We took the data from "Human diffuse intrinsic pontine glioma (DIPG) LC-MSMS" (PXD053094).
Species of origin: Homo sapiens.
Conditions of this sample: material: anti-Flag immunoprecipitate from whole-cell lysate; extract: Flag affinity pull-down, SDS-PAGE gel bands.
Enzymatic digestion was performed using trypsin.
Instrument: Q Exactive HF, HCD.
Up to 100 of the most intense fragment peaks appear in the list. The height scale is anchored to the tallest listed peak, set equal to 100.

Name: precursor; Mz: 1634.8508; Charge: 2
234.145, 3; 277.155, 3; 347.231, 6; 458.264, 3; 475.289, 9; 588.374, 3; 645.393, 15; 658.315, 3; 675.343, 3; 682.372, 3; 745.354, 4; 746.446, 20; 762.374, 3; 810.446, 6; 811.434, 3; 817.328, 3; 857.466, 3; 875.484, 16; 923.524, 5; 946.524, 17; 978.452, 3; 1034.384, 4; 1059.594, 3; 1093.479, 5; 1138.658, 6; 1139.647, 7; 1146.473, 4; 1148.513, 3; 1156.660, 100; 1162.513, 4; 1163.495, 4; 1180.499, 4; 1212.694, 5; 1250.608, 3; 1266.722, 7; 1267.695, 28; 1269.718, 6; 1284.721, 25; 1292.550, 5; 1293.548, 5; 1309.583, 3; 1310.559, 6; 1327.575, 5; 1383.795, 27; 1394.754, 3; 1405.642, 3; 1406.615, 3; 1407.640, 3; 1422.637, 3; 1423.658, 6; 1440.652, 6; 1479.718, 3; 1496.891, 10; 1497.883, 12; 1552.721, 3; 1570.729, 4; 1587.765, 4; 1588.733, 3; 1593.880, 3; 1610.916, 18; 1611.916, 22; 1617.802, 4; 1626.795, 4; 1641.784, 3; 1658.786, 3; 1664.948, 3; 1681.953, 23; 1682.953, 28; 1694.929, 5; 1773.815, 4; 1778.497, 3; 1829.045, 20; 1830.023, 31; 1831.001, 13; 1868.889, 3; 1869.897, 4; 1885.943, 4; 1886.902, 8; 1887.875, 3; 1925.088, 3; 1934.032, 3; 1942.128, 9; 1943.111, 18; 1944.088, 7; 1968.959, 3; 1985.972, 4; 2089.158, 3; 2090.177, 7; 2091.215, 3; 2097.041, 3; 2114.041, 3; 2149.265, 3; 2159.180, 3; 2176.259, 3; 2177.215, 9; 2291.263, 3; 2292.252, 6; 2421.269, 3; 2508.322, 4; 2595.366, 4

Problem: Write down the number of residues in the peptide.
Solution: 30 residues.

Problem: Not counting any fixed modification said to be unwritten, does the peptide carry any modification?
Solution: No modification to report.

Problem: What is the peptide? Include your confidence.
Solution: YLLGNNSSEDSFLFANIVQPLAETGLQLSK, 99%

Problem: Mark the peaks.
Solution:
mz,ion
234.145,y2
347.231,y3
475.289,y4
588.374,y5
645.393,y6
746.446,y7
875.484,y8
946.524,y9
1059.594,y10
1156.660,y11
1284.721,y12
1383.795,y13
1496.891,y14
1610.916,y15
1681.953,y16
1829.045,y17
1942.128,y18
2089.158,y19
2291.263,y21
277.155,b2
675.343,b6
762.374,b7
978.452,b9
1093.479,b10
1180.499,b11
1327.575,b12
1440.652,b13
1658.786,b15
458.264,y4-17
857.466,y8-18
1138.658,y11-18
1139.647,y11-17
1266.722,y12-18
1267.695,y12-17
1593.880,y15-17
1664.948,y16-17
1925.088,y18-17
2159.180,y20-17
658.315,b6-17
745.354,b7-17
1162.513,b11-18
1163.495,b11-17
1309.583,b12-18
1310.559,b12-17
1422.637,b13-18
1423.658,b13-17
1570.729,b14-17
1868.889,b17-17
1497.883,y14 M+1
1611.916,y15 M+1
1682.953,y16 M+1
1869.897,b17-17 M+1
2090.177,y19 M+1
2292.252,y21 M+1

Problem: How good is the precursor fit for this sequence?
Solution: The calculated m/z equals 1634.8404; accordingly, the error equals +6.3 ppm.

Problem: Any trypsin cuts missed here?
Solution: No missed cleavages.